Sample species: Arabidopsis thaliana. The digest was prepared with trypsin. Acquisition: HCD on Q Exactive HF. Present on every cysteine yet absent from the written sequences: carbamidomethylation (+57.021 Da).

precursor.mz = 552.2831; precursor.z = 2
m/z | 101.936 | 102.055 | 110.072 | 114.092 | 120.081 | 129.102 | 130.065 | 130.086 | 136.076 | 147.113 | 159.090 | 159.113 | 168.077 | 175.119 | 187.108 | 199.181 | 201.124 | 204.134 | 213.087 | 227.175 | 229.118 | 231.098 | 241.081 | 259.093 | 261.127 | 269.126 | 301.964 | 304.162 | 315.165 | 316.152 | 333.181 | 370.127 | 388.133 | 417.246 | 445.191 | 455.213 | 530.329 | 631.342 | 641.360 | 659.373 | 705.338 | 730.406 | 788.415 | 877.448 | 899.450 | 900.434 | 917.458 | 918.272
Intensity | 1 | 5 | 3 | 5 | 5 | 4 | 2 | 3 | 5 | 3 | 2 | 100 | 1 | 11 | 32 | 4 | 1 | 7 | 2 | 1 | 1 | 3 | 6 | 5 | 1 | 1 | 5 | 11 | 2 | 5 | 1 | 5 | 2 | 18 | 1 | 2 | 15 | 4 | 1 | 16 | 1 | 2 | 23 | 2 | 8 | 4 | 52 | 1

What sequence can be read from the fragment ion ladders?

From precursor m/z 552.2831 and charge 2+, the neutral mass comes to 1102.552 Da.

y ions: C-terminus first, starting mass water plus a proton (19.018):
y1 175.119: +156.101 = R
y2 304.162: +129.043 = E
y3 417.246: +113.084 = L/I
y4 530.329: +113.083 = L/I
y5 659.373: +129.044 = E
y6 788.415: +129.042 = E
y7 917.458: +129.043 = E
What is left from the last y ion to MH+: 186.10 = a gap (could be S + V, in either order)

With a proton (1.007) as the starting point, the b ladder from the N-terminus reads:
b2 187.108: +186.101 = a gap (could be S + V, in either order)
b3 316.152: +129.044 = E
b4 445.191: +129.039 = E

What the steps support is [186.101 Da]EEELLER; they leave the rest open. Mass does not tell L from I, so L stands for either.

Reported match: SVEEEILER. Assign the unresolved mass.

- SV: calculated 186.100, observed 186.101
Whole peptide: calculated 1102.551 Da, measured 1102.552.

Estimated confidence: high
Annotated peaks:
immonium E 102.055
a2 159.113
y1 175.119
b2 187.108
int. IL-CO 199.181
int. VE-CO 201.124
int. IL 227.175
int. VE 229.118
int. EE-CO 231.098
int. EE-H2O 241.081
int. EE 259.093
y2 304.162
b3 316.152
int. EEE-H2O 370.127
int. EEE 388.133
y3 417.246
b4 445.191
y4 530.329
y5-H2O 641.360
y5 659.373
y6 788.415
y7-H2O 899.450
y7-NH3 900.434
y7 917.458